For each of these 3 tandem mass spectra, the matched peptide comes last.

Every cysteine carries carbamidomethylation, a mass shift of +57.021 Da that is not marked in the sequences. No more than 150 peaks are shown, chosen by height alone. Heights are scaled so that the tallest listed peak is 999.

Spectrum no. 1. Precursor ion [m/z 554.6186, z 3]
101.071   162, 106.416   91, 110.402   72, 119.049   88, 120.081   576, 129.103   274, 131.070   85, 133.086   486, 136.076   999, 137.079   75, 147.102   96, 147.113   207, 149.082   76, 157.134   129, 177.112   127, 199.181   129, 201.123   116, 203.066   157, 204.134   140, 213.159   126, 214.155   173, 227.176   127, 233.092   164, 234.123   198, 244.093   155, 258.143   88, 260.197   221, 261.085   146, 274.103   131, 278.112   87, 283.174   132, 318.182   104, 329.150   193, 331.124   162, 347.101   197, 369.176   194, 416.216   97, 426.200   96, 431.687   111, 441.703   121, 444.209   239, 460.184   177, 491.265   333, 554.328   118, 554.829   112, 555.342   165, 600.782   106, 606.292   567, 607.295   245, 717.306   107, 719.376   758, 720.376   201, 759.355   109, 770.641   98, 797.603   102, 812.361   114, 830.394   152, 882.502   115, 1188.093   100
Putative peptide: ISDQISDAILDACLK, 99%
Formula: C70H120N18O26S | Precursor neutral mass: 1660.834 Da
Peak labels: 101.071: Q immonium; 129.103: y1-H2O; 147.113: y1; 201.123: b2; 260.197: y2; 274.103: SDA internal; 331.124: SDQ internal; 347.101: DAC internal; 416.216: a4; 426.200: b4-H2O; 444.209: b4; 460.184: LDAC internal; 491.265: y4; 606.292: y5; 607.295: y5 13C; 719.376: y6; 720.376: y6 13C; 759.355: b7; 830.394: b8

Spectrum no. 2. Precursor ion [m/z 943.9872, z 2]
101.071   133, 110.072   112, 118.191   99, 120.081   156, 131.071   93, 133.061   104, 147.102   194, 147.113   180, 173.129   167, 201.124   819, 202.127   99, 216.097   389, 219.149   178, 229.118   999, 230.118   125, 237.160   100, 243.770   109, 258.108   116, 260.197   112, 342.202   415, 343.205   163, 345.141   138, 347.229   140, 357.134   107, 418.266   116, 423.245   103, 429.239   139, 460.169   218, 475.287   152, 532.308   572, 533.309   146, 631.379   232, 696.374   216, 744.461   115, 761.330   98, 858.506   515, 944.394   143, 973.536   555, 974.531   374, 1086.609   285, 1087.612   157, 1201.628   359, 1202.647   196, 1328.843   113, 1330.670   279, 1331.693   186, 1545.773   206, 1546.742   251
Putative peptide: DLLSQEDIDGGLVGGASLK, 99%
Formula: C80H135N21O31 | Precursor neutral mass: 1885.960 Da
Peak labels: 101.071: Q immonium; 147.113: y1; 201.124: a2; 202.127: a2 13C; 216.097: SQ internal; 229.118: b2; 258.108: QE internal; 260.197: y2; 342.202: b3; 343.205: b3 13C; 345.141: SQE internal; 347.229: y3; 418.266: y4; 429.239: b4; 460.169: SQED internal; 475.287: y5; 532.308: y6; 533.309: y6 13C; 631.379: y7; 744.461: y8; 858.506: y10; 973.536: y11; 974.531: y11 13C; 1086.609: y12; 1087.612: y12 13C; 1330.670: y14; 1545.773: y16

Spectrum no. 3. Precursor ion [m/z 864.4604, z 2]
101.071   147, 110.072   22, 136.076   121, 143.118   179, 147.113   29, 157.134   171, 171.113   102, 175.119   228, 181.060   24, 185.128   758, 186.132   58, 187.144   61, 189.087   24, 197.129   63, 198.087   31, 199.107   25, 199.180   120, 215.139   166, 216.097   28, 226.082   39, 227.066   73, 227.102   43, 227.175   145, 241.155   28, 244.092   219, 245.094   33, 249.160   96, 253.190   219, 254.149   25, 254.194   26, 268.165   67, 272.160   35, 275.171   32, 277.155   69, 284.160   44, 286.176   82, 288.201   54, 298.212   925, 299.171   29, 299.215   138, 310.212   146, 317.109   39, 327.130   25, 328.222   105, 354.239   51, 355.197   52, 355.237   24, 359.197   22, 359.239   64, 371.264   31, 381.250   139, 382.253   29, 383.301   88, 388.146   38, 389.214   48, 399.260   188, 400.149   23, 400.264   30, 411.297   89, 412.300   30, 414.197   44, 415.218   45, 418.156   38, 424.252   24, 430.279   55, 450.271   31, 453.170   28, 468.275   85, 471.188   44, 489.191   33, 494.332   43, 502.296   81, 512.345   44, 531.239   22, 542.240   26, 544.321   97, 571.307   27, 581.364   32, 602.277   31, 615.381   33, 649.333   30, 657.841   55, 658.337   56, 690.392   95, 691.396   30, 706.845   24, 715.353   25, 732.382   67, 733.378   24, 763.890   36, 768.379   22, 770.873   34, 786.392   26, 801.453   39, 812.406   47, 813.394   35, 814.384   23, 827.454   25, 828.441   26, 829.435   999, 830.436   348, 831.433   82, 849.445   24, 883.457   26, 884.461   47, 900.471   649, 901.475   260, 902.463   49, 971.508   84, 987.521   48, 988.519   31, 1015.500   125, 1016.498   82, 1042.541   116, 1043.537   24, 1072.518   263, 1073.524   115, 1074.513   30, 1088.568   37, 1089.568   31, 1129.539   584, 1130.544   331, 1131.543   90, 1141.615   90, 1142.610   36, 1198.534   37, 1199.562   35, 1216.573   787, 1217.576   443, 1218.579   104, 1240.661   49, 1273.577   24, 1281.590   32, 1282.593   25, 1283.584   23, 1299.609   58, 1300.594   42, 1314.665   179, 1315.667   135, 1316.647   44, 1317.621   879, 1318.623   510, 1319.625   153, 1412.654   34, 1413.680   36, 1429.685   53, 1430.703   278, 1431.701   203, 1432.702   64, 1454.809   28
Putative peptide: LAILTSGGDAPGMNAAIR, 99%
Formula: C73H126N22O24S | Precursor neutral mass: 1726.906 Da
Peak labels: 157.134: a2; 175.119: y1; 185.128: b2; 186.132: b2 13C; 187.144: LT-CO internal; 189.087: TS internal; 197.129: LT-H2O internal; 199.180: IL-CO internal; 215.139: LT internal; 227.175: IL internal; 244.092: GDA internal; 245.094: GDA internal 13C; 288.201: y2; 298.212: b3; 299.215: b3 13C; 310.212: ILT-H2O internal; 317.109: SGGD internal; 328.222: ILT internal; 359.239: y3; 383.301: a4; 399.260: AILT internal; 400.264: AILT internal 13C; 411.297: b4; 412.300: b4 13C; 430.279: y4; 494.332: b5-H2O; 512.345: b5; 542.240: PGMNAA internal; 544.321: y5; 581.364: b6-H2O; 658.337: y6-NH3; 706.845: y15-H2O(2+); 715.353: y7-NH3; 732.382: y7; 733.378: y7 13C; 763.890: y16-NH3(2+); 812.406: y8-NH3; 828.441: b9; 829.435: y8; 830.436: y8 13C; 831.433: y8 13C2; 900.471: y9; 901.475: y9 13C; 1015.500: y10; 1016.498: y10 13C; 1072.518: y11; 1073.524: y11 13C; 1129.539: y12; 1130.544: y12 13C; 1131.543: y12 13C2; 1216.573: y13; 1217.576: y13 13C; 1218.579: y13 13C2; 1299.609: y14-H2O; 1300.594: y14-NH3; 1317.621: y14; 1318.623: y14 13C; 1319.625: y14 13C2; 1413.680: y15-NH3; 1430.703: y15; 1431.701: y15 13C; 1432.702: y15 13C2
Probable co-eluting peptide: YLENM[Oxidation]TQDQTLVVASGHPTGLFR (3+), giving 277.155: b2; 690.392: y6; 827.454: y7; 971.508: y9; 1042.541: y10; 1141.615: y11; 1454.809: y14

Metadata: Digest: trypsin. The mass spectrometer used was Q Exactive HF, with HCD as the fragmentation method.